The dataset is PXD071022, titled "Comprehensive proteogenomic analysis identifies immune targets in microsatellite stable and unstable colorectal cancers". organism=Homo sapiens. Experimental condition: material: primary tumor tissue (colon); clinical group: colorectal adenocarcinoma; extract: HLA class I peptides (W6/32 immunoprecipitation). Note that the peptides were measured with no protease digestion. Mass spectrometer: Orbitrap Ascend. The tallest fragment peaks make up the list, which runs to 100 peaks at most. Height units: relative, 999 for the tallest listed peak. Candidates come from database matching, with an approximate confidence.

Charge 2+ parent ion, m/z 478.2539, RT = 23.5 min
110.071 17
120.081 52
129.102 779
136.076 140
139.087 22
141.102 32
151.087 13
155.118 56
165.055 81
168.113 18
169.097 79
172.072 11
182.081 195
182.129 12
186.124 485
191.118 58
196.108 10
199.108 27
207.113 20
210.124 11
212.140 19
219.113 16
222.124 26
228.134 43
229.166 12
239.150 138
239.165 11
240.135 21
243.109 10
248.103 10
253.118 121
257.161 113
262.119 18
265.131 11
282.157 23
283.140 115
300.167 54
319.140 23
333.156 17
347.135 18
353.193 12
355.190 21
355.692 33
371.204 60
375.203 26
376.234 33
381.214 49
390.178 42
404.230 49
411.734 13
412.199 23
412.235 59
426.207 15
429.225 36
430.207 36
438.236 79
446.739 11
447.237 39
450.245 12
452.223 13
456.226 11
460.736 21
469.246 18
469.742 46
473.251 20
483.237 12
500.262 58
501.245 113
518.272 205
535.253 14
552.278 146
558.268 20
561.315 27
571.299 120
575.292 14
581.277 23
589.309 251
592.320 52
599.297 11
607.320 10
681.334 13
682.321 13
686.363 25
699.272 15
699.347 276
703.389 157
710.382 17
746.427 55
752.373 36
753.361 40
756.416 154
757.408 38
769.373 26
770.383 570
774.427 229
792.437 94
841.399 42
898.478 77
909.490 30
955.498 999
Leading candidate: GKAFNGKAY
ID confidence: confident
PTMs: none
Chemical formula: C44H66N12O12
Monoisotopic mass: 954.4923 Da
Error: +1.0 ppm
Protein match: Zinc finger protein 260 (ZNF260, Q3ZCT1)
Protein positions: 142-150
Species: Homo sapiens
Precursor neutral mass: 954.493 Da
Fragment annotation:
182.081,y1
253.118,y2
381.214,y3
438.236,y4
552.278,y5
699.347,y6
770.383,y7
898.478,y8
186.124,b2
257.161,b3
404.230,b4
518.272,b5
575.292,b6
703.389,b7
774.427,b8
535.253,y5-17
682.321,y6-17
753.361,y7-17
168.113,b2-18
169.097,b2-17
239.150,b3-18
240.135,b3-17
500.262,b5-18
501.245,b5-17
558.268,b6-17
686.363,b7-17
756.416,b8-18
229.166,a3
376.234,a4
746.427,a8
469.246,precursor-18(2+)
469.742,precursor-17(2+)
955.498,precursor
172.072,int. NG
191.118,int. AF-28
219.113,int. AF
262.119,int. FN
300.167,int. NGK
319.140,int. FNG
333.156,int. AFN
371.204,int. NGKA
390.178,int. AFNG
447.237,int. FNGK
120.081,imm F
136.076,imm Y